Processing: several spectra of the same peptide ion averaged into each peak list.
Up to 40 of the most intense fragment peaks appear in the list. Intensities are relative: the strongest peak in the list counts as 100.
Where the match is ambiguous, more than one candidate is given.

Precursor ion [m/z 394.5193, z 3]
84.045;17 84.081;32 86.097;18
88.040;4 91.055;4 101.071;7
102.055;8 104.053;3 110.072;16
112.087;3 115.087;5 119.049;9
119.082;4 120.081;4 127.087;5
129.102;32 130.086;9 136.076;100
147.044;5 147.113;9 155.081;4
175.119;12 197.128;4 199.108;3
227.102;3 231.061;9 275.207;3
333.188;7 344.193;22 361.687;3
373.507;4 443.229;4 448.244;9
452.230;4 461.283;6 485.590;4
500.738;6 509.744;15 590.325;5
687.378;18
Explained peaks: 136.08 = imm. Y, 84.08 = imm. K-NH3, 344.19 = y6²⁺, 687.38 = y6, 84.05 = imm. E-H2O, 509.74 = y9²⁺, 175.12 = y1, 231.06 = N[+0.9840]D internal, 102.06 = imm. E, 333.19 = y3, 461.28 = y4, 500.74 = y9-H2O²⁺, 590.33 = y5, 452.23 = y8²⁺, 88.04 = imm. D, 443.23 = y8-H2O²⁺, 112.09 = imm. R-NH3, 227.10 = PE internal, 199.11 = TP internal
Top hit: YN[+0.9840]DTPEKASR
Estimated probability: 99%
Alternative assignments: none close
Formula: C49H76N14O20
Backbone bonds with an ion: 7 of 9
Protein's organism: Escherichia coli

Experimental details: Source organism: Escherichia coli. Precursor fragmentation: HCD.